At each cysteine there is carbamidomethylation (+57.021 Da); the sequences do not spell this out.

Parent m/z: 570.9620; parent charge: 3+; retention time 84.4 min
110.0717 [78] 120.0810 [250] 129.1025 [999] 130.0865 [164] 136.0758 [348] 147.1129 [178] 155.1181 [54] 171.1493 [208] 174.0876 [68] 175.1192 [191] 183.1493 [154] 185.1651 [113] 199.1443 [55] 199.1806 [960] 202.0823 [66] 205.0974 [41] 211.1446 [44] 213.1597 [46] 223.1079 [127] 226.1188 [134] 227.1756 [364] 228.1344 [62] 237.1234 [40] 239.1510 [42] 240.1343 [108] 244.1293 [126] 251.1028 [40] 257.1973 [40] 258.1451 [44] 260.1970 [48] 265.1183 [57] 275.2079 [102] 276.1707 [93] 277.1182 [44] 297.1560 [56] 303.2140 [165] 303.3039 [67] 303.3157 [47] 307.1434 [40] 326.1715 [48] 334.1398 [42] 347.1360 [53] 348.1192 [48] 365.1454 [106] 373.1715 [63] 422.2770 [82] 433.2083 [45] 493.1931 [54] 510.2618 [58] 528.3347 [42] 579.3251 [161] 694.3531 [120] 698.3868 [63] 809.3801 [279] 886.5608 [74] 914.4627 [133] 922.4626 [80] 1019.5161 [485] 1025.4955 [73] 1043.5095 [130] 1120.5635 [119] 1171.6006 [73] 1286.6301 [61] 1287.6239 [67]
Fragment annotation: 175.1192 [y1], 303.2140 [y2], 579.3251 [y4], 694.3531 [y5], 809.3801 [y6], 922.4626 [y7], 1019.5161 [y8], 510.2618 [y8^2+], 1120.5635 [y9], 227.1756 [b2], 199.1806 [a2], 174.0876 [int. NS-CO], 183.1493 [int. PI-CO], 202.0823 [int. NS], 211.1446 [int. PI], 223.1079 [int. SY-CO], 228.1344 [int. LN], 237.1234 [int. YT-CO], 240.1343 [int. EK-H2O], 251.1028 [int. SY], 258.1451 [int. EK], 265.1183 [int. YT], 277.1182 [int. FE], 326.1715 [int. PID], 347.1360 [int. NSY-H2O], 365.1454 [int. NSY], 120.0810 [imm F], 136.0758 [imm Y]
Ranked matches:
- ILNSYTPIDDFEKR - 0.99
PTMs: none
Backbone bonds with an ion: 9 of 13
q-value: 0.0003
Protein: Unconventional myosin-Va (Myo5c, E9Q1F5)
Protein positions: 1669-1682
Protein's organism: Mus musculus
Measured neutral mass: 1709.864 Da
Probable second peptide in the scan: LLVVDKETDEFFKK/3 at m/z 570.98, with 147.1129 [y1], 275.2079 [y2], 422.2770 [y3], 698.3868 [y5], 914.4627 [y7], 1043.5095 [y8], 1171.6006 [y9], 1286.6301 [y10]

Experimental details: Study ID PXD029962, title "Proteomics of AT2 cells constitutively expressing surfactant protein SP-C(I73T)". The sample comes from Mus musculus. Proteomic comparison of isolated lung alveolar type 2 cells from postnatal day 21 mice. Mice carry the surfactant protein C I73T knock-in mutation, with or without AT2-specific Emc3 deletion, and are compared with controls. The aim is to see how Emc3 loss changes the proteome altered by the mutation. AT2 cells isolated, proteins extracted by MPLEx, reduced, alkylated, trypsin digested, C18 desalted; nanoLC (70 cm C18) on Q Exactive HF-X, data-dependent HCD, label-free. Experimental condition: strain: C57BL/6J; material: isolated lung alveolar type 2 cells; genotype: Sftpc I73T knock-in (I73T/CreERT). The proteins underwent trypsin digestion. Ions fragmented via HCD.